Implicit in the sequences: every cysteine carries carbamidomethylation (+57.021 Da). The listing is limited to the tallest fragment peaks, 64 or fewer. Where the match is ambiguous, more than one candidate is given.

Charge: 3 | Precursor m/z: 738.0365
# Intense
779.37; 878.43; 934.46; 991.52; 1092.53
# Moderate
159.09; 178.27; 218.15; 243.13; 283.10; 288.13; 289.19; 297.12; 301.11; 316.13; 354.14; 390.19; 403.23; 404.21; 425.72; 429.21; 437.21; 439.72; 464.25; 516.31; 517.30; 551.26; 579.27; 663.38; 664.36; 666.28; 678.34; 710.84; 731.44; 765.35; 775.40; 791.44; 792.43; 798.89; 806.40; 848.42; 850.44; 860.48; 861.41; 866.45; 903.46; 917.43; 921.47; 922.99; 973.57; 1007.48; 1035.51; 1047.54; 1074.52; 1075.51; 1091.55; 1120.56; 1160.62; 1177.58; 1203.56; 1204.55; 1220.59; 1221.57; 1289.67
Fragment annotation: 218.15 = y2; 243.13 = internal-LE; 283.10 = internal-EGN-H2O; 289.19 = y3; 301.11 = internal-EGN; 390.19 = b7^2; 403.23 = y4; 437.21 = b4; 439.72 = b8^2; 516.31 = y5; 551.26 = b5; 663.38 = y6; 710.84 = b13^2; 779.37 = b7; 791.44 = y7; 850.44 = a8; 861.41 = b8-NH3; 878.43 = b8; 903.46 = y8-NH3; 991.52 = b9; 1074.52 = y10-NH3; 1091.55 = y10; 1120.56 = b10; 1177.58 = b11; 1203.56 = y11-NH3; 1220.59 = y11
Best match: LGEHNIDVLEGNEQFINAAK isolated at M+1
Est. probability: 0.90
Modified residues: none; Molecular formula: C96H151N27O33; Monoisotopic mass: 2210.0968 Da; Neutral mass: 2211.088 Da (M+1 peak); Order not shown by the fragments: L1-H4, I6-D7, N12-E13, A19-K20
Looks chimeric with: WELLQQVDTSTR, charge 2, m/z 738.38; its peaks: 316.13 = b2; 429.21 = b3; 464.25 = y4; 579.27 = y5; 678.34 = y6; 806.40 = y7; 934.46 = y8; 1047.54 = y9; 1160.62 = y10; 1289.67 = y11

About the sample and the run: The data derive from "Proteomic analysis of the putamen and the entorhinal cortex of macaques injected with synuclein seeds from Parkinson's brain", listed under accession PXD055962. Conditions of this sample: organism: Papio (baboon). The peptides come from proteins digested with trypsin. Data were collected with HCD fragmentation on Orbitrap Fusion Lumos.